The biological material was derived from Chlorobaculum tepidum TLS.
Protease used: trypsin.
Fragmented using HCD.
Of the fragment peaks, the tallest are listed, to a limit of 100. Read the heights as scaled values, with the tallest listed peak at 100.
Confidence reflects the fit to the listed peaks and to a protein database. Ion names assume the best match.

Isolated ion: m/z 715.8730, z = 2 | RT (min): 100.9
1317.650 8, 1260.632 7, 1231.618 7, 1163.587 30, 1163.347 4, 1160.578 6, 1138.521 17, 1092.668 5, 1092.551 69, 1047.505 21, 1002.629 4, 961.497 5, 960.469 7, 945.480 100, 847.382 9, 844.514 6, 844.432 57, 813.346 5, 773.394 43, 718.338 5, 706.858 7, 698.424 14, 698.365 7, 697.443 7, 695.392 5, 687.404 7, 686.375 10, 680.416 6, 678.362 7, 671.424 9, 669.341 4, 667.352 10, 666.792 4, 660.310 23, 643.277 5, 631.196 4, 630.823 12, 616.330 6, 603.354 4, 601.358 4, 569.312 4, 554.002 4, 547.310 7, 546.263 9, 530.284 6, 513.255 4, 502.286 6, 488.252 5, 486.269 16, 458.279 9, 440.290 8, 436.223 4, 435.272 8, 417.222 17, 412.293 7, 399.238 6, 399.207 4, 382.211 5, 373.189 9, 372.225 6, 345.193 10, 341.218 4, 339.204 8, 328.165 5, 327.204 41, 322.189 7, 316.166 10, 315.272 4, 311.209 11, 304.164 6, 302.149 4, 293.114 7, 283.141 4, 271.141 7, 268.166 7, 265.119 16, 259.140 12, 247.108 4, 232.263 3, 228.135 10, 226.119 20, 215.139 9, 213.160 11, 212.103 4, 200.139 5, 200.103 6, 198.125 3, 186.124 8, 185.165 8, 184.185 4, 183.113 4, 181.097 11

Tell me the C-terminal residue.
R, that is, arginine.

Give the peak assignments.
200.139: LN-28 internal | 226.119: GPA internal | 228.135: LN internal | 268.166: b3 | 311.209: a4 | 316.166: PAF internal | 339.204: b4 | 373.189: GPAF internal | 417.222: y4 | 458.279: a5 | 486.269: b5 | 488.252: PAFTA internal | 546.263: y5 | 569.312: b6-18 | 630.823: y12^2+ | 643.277: y6-17 | 660.310: y6 | 773.394: y7 | 844.432: y8 | 945.480: y9 | 1092.551: y10 | 1163.587: y11 | 1260.632: y12 | 1317.650: y13

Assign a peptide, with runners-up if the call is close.
IGPAFTALNEGGQR
Certainty: 0.99

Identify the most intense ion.
The signal at m/z 945.480 corresponds to y9, namely the last 9 residues (TALNEGGQR), charge 1+.

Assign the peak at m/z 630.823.
You are looking at y12^2+ at m/z 630.823, which corresponds to the last 12 residues (PAFTALNEGGQR), charge 2+.

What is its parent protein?
Bacteriochlorophyll a protein (fmoA, Q46393), residues 186 to 199.